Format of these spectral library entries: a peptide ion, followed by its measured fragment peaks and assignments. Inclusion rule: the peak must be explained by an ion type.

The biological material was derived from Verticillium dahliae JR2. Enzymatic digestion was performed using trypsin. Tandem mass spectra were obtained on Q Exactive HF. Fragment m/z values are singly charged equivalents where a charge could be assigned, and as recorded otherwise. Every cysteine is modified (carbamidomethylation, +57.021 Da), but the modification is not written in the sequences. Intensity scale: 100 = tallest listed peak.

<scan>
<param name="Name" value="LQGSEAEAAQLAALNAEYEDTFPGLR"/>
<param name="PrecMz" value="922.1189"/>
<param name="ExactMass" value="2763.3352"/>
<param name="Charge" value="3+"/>
<mz>1595.773 1524.738 1411.648 1394.617 1297.612 1240.613 1226.567 1208.558 1169.585 1097.528 985.459 968.441 967.444 934.464 916.442 857.401 839.386 805.422 786.366 768.356 715.325 697.315 690.395 589.346 586.289 515.245 442.278 425.253 384.224 370.210 345.224 315.130 313.185 299.172 293.116 272.124 271.140 265.118 256.166 242.150 228.134 225.122 201.087 200.103</mz>
<intensity>12 7 38 9 36 17 44 10 20 73 49 4 4 41 4 32 5 35 17 5 10 4 42 28 5 4 100 12 4 6 5 7 5 10 5 4 4 5 4 19 9 6 5 7</intensity>
<assignment>"y14" "y13" "y12" "y12-NH3" "y11" "b13" "y10" "y10-H2O" "b12" "y9" "b10" "b10-NH3" "b10-H2O" "y8" "p-NH3^3+" "b9" "b9-H2O" "y7" "b8" "b8-H2O" "b7" "b7-H2O" "y6" "y5" "b6" "b5" "y4" "y4-NH3" "internal AAQL" "internal AALN" "y3" "internal NAE" "internal AQL" "b3" "internal EY" "internal AEA" "internal AAQ" "internal EY-CO" "internal LAA" "b2" "internal LN" "b2-NH3" "internal EA" "internal AQ"</assignment>
</scan>
Match probability: 99%